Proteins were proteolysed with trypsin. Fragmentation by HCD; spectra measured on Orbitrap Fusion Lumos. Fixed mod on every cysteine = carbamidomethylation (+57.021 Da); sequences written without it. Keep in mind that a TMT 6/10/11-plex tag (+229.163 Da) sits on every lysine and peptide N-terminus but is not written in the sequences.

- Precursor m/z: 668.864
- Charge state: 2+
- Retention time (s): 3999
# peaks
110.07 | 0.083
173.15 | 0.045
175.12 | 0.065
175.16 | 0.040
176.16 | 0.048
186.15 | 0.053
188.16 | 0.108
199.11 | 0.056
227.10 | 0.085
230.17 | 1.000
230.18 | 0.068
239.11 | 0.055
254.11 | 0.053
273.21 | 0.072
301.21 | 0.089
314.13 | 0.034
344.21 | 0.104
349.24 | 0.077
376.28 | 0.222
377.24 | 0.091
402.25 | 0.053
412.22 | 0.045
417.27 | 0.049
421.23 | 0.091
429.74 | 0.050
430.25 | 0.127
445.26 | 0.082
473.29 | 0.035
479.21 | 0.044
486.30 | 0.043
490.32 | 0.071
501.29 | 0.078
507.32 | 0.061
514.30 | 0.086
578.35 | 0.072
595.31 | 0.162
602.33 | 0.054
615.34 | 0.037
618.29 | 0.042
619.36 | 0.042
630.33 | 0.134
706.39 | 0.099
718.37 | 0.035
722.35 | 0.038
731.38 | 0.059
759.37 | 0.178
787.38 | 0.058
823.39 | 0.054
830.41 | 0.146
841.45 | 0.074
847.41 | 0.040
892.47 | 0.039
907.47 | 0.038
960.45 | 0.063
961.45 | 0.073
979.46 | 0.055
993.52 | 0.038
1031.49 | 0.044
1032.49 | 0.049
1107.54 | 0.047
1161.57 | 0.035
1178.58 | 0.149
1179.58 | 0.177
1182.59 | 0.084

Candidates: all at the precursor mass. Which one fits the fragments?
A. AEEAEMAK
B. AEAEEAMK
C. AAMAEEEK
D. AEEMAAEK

B

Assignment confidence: 99%
Fragment matches: 230.17 (cleaved tag) | 273.21 (a1) | 301.21 (b1) | 376.28 (y1) | 402.25 (a2) | 430.25 (b2) | 473.29 (a3) | 501.29 (b3) | 507.32 (y2) | 578.35 (y3) | 602.33 (a4) | 630.33 (b4) | 731.38 (a5) | 759.37 (b5) | 830.41 (b6) | 907.47 (y6) | 961.45 (b7)